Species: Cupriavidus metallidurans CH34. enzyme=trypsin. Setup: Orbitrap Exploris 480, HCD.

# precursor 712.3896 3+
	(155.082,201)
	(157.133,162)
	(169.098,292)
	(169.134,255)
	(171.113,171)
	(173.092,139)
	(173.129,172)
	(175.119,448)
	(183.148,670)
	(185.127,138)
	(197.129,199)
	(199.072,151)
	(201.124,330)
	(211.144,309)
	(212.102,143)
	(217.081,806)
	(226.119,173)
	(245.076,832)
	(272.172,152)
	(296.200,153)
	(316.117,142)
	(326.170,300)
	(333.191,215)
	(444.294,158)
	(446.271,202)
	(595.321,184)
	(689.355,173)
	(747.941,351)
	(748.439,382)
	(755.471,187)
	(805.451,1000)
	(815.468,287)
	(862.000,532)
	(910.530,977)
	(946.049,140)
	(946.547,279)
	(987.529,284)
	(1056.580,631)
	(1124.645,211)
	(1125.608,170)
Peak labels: 175.12 = y1; 1124.65 = y10; 747.94 = y13++; 805.45 = y14++; 862.00 = y15++; 910.53 = y16++; 946.05 = y17++; 245.08 = b2; 316.12 = b3; 217.08 = a2; 157.13 = internal AI-CO; 169.10 = internal AP; 183.15 = internal PL-CO; 185.13 = internal AI; 211.14 = internal PL; 326.17 = internal PLD; 748.44 = y13++ iso1; 946.55 = y17++ iso1
Rank 1: DEAPLDLTRPAIELANQIR
Est. probability: 0.90
Formula: C92H155N27O31 | Precursor error: +4.1 ppm | Share of listed intensity explained: 63% | Protein's organism: Cupriavidus metallidurans | Precursor neutral mass: 2134.147 Da